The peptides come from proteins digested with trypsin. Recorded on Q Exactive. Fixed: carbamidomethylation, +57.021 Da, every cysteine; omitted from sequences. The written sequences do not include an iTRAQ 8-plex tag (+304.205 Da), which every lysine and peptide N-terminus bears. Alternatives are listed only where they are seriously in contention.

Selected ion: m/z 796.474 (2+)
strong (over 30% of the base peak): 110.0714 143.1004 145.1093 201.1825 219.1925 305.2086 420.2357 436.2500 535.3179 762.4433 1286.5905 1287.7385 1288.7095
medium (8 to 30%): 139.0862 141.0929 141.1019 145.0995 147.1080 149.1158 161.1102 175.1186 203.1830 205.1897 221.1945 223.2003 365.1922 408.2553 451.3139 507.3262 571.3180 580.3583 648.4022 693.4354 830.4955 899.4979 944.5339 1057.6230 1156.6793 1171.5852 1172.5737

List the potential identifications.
{"MVINHLEK": 0.99}

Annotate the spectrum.
110.07  Imm-H
305.21  intact tag
365.19  internal-INH
408.26  a1+
436.25  b1+
451.31  y1+
507.33  a2+
535.32  b2+
571.32  b7++
580.36  y2+
648.40  b3+
693.44  y3+
762.44  b4+
830.50  y4+
899.50  b5+
944.53  y5+
1057.62  y6+
1156.68  y7+

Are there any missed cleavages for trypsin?
The peptide contains none.

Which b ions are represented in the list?
b1, b2, b3, b4, b5 and b7.

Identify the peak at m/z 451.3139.
The peak at m/z 451.3139 is y1+: the last residue (K), charge 1+.